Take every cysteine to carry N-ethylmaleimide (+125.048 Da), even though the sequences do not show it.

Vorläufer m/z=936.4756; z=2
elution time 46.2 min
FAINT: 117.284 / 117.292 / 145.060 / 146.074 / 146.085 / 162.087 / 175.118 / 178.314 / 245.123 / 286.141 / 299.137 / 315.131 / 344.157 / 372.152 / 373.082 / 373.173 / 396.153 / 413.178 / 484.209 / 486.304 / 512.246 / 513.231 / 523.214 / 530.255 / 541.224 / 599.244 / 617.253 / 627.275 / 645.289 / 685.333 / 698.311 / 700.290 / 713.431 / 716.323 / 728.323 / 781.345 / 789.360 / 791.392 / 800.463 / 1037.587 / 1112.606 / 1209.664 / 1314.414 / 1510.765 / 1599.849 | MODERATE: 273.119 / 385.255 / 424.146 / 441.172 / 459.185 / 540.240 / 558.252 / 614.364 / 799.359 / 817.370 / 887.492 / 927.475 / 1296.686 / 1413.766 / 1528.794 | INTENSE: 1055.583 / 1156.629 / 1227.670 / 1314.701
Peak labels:
175.118 → y1 +R
385.255 → y3 +PL
486.304 → y4 +T
614.364 → y6 +GA
713.431 → y7 +V
800.463 → y8 +S
887.492 → y9 +S
1055.583 → y11 +PA
1156.629 → y12 +T
1227.670 → y13 +A
1314.701 → y14 +S
1413.766 → y15 +V
1528.794 → y16 +D
1599.849 → y17 +A
145.060 → b2 +SG
273.119 → b3 +Q
344.157 → b4 +A
459.185 → b5 +D
558.252 → b6 +V
645.289 → b7 +S
716.323 → b8 +A
817.370 → b9 +T
1037.587 → y11-H2O
1209.664 → y13-H2O
1296.686 → y14-H2O
441.172 → b5-H2O
540.240 → b6-H2O
541.224 → b6-NH3
627.275 → b7-H2O
698.311 → b8-H2O
799.359 → b9-H2O
245.123 → a3
530.255 → a6
927.475 → parent-H2O²⁺
286.141 → int ADV
315.131 → int QAD
372.152 → int GQAD
373.173 → int ADVS
Proposed sequence: SGQADVSATPASSVGATPLR
Probability correct: 99%
Calculated monoisotopic mass: 1870.9385 Da
Backbone bonds with an ion: 15 of 19
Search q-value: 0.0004
Protein match: Pre-mRNA-splicing factor CEF1 (FGENESH: predicted gene_3.423, A0A0K3CFY4)
Position in protein: 433-452
Neutral mass: 1870.937 Da
Stretches of unproven order: S1-G2, P10-A11, G15-A16, P18-L19

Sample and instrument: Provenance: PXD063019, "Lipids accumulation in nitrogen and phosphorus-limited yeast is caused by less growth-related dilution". The study covers Yarrowia lipolytica and Rhodotorula toruloides. Proteolysis was carried out with trypsin. The peptide ions were fragmented by HCD.